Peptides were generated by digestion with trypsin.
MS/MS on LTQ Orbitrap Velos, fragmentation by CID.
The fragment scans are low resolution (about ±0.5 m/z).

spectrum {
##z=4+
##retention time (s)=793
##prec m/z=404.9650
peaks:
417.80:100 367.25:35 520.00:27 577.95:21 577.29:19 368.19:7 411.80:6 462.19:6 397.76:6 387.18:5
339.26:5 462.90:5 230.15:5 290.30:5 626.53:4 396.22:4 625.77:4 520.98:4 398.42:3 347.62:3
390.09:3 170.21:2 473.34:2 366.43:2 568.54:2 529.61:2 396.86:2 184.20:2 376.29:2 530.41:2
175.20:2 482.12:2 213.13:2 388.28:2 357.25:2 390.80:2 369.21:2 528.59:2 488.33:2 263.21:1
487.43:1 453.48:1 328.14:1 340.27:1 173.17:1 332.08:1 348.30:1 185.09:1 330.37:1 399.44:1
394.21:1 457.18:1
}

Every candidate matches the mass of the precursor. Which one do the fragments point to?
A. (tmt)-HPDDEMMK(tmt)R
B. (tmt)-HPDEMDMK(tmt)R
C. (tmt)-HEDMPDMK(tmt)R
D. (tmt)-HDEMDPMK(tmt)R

Select A ((tmt)-HPDDEMMK(tmt)R).

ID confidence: very high
Annotation: 367.25 (b1) | 368.19 (b1+i) | 397.76 (y4^2) | 417.80 (y8^3) | 462.19 (y5^2) | 520.00 (y6^2) | 577.29 (y7^2) | 625.77 (y8^2)